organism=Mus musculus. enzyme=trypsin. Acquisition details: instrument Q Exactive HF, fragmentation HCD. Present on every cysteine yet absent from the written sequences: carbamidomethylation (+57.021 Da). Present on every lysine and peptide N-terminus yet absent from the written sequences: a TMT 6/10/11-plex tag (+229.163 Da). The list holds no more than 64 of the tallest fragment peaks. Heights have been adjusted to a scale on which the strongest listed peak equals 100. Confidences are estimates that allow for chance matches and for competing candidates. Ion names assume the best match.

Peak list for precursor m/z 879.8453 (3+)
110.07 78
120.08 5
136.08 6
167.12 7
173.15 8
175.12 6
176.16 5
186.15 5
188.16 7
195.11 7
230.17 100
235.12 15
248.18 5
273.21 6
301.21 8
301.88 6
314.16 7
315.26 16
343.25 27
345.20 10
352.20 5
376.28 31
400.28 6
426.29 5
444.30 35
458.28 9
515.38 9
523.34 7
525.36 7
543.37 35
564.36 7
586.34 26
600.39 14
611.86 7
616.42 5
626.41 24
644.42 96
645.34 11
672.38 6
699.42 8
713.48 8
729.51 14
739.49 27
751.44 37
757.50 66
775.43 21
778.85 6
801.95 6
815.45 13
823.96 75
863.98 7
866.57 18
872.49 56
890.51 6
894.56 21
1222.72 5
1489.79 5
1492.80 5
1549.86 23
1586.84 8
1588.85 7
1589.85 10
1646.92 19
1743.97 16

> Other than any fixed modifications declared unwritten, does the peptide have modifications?
No reportable modification.

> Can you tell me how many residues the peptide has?
Its length is 19 residues.

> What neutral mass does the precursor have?
M = (m/z − 1.00728) × 3 = 2636.514 Da.

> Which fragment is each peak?
imm(H) (110.07), imm(F) (120.08), internal PP-CO (167.12), internal PP (195.11), tag ion (230.17), internal HP (235.12), a1 (315.26), b1 (343.25), internal TLH (352.20), y1 (376.28), b2-H2O (426.29), b2 (444.30), a3 (515.38), y2 (523.34), b3-H2O (525.36), b3 (543.37), y8^2 (611.86), a4 (616.42), b4-H2O (626.41), b4 (644.42), a5 (729.51), b5-H2O (739.49), y4 (751.44), b5 (757.50), y11^2 (775.43), y12-NH3^2 (815.45), y12^2 (823.96), y13-NH3^2 (863.98), a6 (866.57), y13^2 (872.49), y5-NH3 (890.51), b6 (894.56), y8 (1222.72), y11 (1549.86), y12 (1646.92), y13 (1743.97)

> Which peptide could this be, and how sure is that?
- LTVTLHPPPTETTLRPMFK (very high, 99%)

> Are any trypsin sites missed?
None present.

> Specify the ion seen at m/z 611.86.
m/z 611.86 represents y8^2, namely the last 8 residues (TTLRPMFK), charge 2+.

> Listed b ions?
b1, b2, b3, b4, b5 and b6.